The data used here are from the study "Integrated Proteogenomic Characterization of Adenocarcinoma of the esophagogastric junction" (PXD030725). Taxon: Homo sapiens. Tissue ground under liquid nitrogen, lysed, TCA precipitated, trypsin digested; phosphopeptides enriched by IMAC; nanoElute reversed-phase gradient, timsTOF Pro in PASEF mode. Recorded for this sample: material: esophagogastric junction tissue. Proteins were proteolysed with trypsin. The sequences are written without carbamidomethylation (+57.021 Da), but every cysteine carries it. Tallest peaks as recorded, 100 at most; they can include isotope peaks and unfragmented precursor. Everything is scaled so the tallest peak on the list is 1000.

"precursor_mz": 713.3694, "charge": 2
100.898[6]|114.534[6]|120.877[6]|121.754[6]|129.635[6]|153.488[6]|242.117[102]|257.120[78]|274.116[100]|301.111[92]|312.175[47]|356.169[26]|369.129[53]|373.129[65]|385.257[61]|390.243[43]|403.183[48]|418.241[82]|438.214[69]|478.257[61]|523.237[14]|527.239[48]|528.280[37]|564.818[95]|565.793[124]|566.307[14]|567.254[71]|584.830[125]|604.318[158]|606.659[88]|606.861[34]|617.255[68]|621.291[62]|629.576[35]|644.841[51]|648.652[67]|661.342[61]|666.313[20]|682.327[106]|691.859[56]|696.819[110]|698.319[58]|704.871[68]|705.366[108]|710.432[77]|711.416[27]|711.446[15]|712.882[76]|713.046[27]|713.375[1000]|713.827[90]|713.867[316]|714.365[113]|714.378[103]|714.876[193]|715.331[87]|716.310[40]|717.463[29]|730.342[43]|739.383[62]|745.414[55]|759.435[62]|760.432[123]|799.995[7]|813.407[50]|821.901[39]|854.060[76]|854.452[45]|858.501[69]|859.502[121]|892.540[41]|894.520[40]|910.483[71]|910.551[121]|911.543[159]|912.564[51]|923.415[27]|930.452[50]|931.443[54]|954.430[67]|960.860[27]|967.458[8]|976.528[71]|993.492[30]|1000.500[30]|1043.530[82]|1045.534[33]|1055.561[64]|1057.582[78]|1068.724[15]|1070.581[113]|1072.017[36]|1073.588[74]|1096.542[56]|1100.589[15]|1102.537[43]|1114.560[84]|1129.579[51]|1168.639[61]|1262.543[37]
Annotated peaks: 713.375 precursor^2+, 604.318 y10^2+, 910.551 y8, 1070.581 y9, 1114.560 b10, 1043.530 b9, 710.432 y6, 617.255 b5, 704.871 precursor-NH3^2+, 698.319 b6-H2O, 1096.542 b10-H2O, 369.129 AHC internal, 930.452 b8, 312.175 y2, 892.540 y8-H2O, 716.310 b6, 356.169 b3
ID: FAHCTVLTIAHR
Match confidence: 98%
Calculated mass: 1424.7347 Da
Precursor error: -7.3 ppm
Share of listed intensity explained: 29%
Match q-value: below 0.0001